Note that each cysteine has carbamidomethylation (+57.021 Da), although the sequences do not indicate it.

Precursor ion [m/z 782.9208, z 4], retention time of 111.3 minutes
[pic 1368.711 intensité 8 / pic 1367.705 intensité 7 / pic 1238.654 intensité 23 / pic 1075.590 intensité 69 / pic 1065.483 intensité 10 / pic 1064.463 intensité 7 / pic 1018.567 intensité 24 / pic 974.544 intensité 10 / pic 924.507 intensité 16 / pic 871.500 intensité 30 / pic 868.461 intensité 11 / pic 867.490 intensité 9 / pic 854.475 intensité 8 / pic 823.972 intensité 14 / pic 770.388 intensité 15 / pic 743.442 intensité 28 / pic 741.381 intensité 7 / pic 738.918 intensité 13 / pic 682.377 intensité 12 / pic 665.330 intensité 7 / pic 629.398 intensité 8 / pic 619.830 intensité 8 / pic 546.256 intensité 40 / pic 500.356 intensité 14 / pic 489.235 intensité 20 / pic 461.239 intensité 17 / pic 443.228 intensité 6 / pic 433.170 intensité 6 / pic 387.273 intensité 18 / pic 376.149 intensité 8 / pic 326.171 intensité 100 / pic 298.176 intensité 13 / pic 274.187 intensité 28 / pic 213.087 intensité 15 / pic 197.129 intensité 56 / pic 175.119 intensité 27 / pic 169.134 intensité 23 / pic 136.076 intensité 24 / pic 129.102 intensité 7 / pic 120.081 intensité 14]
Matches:
1. AGLELGAEPETIVN[+0.9840]SGLISPEGLAIDHIRR - 0.30
Neutral mass: 3127.654 Da
Fragment ions:
175.119 y1
682.377 y12++
738.918 y13++
823.972 y15++
867.490 y16++
974.544 y18++
741.381 b8

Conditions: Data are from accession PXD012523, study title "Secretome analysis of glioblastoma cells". This one is from Homo sapiens. Conditions of this sample: strain: LN308 glioblastoma cell line; material: conditioned medium (secretome); medium: serum-free DMEM; extract: ethanol-precipitated proteins, tryptic digest. The proteins were cleaved with trypsin. Precursors were fragmented using HCD; instrument: Q Exactive.